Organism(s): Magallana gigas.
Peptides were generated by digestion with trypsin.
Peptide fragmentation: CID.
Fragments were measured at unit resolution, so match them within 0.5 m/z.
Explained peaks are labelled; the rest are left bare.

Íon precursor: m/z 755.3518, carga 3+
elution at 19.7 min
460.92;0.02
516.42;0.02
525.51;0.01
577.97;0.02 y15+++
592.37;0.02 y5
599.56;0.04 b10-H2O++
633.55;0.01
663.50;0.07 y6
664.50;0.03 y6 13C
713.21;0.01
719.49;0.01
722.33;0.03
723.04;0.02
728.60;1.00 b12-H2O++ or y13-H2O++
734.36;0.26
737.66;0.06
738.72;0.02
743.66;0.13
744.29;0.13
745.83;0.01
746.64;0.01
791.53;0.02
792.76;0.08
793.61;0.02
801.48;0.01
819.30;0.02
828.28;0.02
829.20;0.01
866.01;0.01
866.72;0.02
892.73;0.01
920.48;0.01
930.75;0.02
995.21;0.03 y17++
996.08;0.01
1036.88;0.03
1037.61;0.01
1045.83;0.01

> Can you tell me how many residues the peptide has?
19 residues long.

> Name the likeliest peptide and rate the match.
QFEETRHASEEEKAQM[+15.9949]AAR
How sure: 0.99
Lower-ranked matches: none

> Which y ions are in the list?
y5, y6, y15 and y17.

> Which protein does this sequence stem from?
Radixin (CGI_10017309, K1PUJ1), residues 412 to 430; number of other genes with the same peptide: 5.